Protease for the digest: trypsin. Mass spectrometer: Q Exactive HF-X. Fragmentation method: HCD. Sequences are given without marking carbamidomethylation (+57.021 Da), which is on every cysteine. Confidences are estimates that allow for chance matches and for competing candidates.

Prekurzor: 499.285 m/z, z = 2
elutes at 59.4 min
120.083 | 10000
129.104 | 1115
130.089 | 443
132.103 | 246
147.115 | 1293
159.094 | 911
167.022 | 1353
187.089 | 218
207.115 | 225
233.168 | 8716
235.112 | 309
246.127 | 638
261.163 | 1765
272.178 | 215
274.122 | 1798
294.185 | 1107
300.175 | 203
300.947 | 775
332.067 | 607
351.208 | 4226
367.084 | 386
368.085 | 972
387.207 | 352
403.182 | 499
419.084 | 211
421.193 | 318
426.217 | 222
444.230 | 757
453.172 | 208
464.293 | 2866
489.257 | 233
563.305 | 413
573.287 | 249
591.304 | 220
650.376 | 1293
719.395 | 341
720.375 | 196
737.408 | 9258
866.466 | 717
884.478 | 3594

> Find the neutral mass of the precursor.
Evaluating 2 × (m/z − 1.00728) gives 996.555 Da.

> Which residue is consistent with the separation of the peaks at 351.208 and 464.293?
With a residue mass of 113.084, leucine or isoleucine (L/I) matches the gap of 113.085.

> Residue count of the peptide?
8 residues.

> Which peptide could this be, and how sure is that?
LFSWIGFK (high, 99%)

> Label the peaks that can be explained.
* 120.083 = Imm-F
* 129.104 = y1-H2O
* 130.089 = y1-NH3
* 147.115 = y1
* 159.094 = Imm-W
* 207.115 = int(FS-CO)
* 233.168 = a2
* 235.112 = int(FS)
* 246.127 = int(SW-CO)
* 261.163 = b2
* 272.178 = int(WI-CO)
* 274.122 = int(SW)
* 294.185 = y2
* 300.175 = int(WI)
* 351.208 = y3
* 387.207 = int(SWI)
* 403.182 = int(FSW-H2O)
* 421.193 = int(FSW)
* 444.230 = int(SWIG)
* 464.293 = y4
* 650.376 = y5
* 719.395 = y6-H2O
* 720.375 = y6-NH3
* 737.408 = y6
* 866.466 = y7-H2O
* 884.478 = y7

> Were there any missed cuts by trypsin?
Zero missed sites.

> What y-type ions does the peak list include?
y1, y2, y3, y4, y5, y6 and y7.